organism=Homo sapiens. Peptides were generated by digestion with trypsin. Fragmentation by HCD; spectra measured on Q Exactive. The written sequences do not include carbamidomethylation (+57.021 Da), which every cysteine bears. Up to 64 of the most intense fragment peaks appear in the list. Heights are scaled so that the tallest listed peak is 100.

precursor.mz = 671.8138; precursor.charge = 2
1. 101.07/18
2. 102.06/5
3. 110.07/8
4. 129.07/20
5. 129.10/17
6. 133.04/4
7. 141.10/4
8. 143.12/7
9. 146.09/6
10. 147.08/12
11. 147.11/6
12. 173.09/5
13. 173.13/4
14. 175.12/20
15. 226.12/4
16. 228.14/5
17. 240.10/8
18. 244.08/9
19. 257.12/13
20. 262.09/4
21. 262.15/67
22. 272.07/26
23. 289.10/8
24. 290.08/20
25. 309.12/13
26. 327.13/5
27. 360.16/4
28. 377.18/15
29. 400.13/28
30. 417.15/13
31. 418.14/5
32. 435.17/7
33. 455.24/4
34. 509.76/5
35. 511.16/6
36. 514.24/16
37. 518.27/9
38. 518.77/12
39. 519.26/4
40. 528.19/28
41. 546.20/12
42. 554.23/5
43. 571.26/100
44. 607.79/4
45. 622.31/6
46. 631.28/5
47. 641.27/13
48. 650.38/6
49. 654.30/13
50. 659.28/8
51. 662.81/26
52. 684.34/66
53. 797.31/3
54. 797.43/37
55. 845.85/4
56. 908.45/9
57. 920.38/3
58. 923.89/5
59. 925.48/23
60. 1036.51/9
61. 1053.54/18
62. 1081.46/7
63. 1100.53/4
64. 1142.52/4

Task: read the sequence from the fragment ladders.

The precursor is at m/z 671.8138, its charge is 2+, and its neutral mass is 1341.613 Da.

With water plus a proton (19.018) as the starting point, the y ladder from the C-terminus reads:
y1 175.12: +156.10 = R
y2 262.15: +87.03 = S
y3 377.18: +115.03 = D
y4 514.24: +137.06 = H
y5 571.26: +57.02 = G
y6 684.34: +113.08 = L/I
y7 797.43: +113.09 = L/I
y8 925.48: +128.05 = Q
y9 1053.54: +128.06 = Q
Going from the last y ion to the whole peptide (MH+): 289.08 = possibly C(+57.02) + E (order not shown)

b series read N-terminus first; origin at a proton (1.007):
b2 290.08: +289.07 = possibly C(+57.02) + E (order not shown)
b3 418.14: +128.06 = Q
b4 546.20: +128.06 = Q
b5 659.28: +113.08 = L/I
b? 1081.46: +422.18 = a stretch that the mass alone does not identify
Delta (MH+ - H2O - last b): 243.15 = possibly R + S (order not shown)

So far the sequence reads (289.07 Da)QQLLGHDSR, with masses in place of the unread parts. Leu and Ile weigh the same, so both are written L.

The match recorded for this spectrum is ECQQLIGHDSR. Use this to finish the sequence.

The gap of 289.07 is EC[+57.0215], calculated 289.073.
Its calculated mass is 1341.610 Da, and the precursor gives 1341.613.

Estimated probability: 99%
Fragment ions:
Imm-Q	101.07
a1	102.06
Imm-H	110.07
Imm-C(cam)	133.04
y1	175.12
QQ internal	257.12
a2	262.09
y2	262.15
b2-H2O	272.07
CQ internal	289.10
b2	290.08
y3-NH3	360.16
y3	377.18
b3-H2O	400.13
CQQ internal	417.15
b3	418.14
y4	514.24
y9-H2O²⁺	518.27
y9-NH3²⁺	518.77
b4-H2O	528.19
b4	546.20
y5-NH3	554.23
y5	571.26
b5-H2O	641.27
b5	659.28
prec-H2O²⁺	662.81
y6	684.34
y7	797.43
y8	925.48
y9-NH3	1036.51
y9	1053.54
b9	1081.46